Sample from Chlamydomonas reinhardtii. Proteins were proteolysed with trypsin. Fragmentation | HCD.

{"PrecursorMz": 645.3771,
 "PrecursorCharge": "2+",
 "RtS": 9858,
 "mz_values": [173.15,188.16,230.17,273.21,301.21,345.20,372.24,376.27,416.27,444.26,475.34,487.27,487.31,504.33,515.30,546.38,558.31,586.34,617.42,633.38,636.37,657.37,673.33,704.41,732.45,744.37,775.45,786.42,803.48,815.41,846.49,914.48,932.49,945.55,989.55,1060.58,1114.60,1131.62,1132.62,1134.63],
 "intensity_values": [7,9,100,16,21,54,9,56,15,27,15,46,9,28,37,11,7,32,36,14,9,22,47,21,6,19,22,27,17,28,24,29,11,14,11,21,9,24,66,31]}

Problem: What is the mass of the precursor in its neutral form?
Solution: Applying (m/z − 1.00728) × 2 yields 1288.740 Da.

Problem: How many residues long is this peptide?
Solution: The peptide is 9 residues long.

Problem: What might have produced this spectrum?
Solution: (+229.16)-AADADAAVK(+229.16), 99%

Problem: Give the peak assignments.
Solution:
  230.17 tag ion
  376.27 y1
  673.33 b5
  487.27 b3
  617.42 y4
  914.48 b8
  815.41 b7
  301.21 b1
  744.37 b6
  803.48 y6
  273.21 a1
  475.34 y2
  989.55 y8
  546.38 y3
  372.24 b2
  636.37 prec-H2O++
  558.31 b4
  732.45 y5
Probably co-isolated: (+229.16)-DVAAAEQK(+229.16) [z=2] - b2 444.26, y2 504.33, b3 515.30, b4 586.34, y3 633.38, b5 657.37, y4 704.41, y5 775.45, b6 786.42, y6 846.49, y7 945.55